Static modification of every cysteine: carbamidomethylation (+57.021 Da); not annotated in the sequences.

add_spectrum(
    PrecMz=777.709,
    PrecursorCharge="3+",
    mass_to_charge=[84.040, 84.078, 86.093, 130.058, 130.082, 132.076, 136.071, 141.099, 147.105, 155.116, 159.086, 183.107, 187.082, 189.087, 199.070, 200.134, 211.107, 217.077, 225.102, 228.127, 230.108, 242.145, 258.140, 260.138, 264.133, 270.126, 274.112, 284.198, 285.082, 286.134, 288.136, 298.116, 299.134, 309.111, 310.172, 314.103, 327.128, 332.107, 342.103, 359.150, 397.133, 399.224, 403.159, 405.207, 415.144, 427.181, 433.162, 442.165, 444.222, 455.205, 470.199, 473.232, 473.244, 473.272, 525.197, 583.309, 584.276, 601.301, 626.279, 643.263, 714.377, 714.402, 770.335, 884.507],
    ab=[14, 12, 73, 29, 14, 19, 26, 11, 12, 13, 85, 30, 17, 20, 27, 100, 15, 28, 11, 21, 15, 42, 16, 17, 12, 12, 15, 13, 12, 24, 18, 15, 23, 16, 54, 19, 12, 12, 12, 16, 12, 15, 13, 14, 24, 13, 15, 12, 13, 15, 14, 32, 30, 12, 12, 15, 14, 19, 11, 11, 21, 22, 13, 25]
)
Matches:
1. NIDTDTQWATWDGILQYYK - toss-up, 60%
Measured neutral mass: 2330.105 Da
Fragment annotation: 310.172 is y2; 473.244 is y3; 714.377 is y5; 601.301 is y4; 211.107 is b2-NH3; 584.276 is y4-NH3; 770.335 is b7-H2O; 427.181 is b4-NH3; 643.263 is b6-NH3

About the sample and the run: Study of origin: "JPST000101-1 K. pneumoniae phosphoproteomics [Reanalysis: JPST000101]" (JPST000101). The sample is from Klebsiella pneumoniae. Sample conditions: extract: phosphopeptide enrichment. Enzyme used for proteolysis: trypsin. The mass spectrometer used for acquisition was TripleTOF 5600.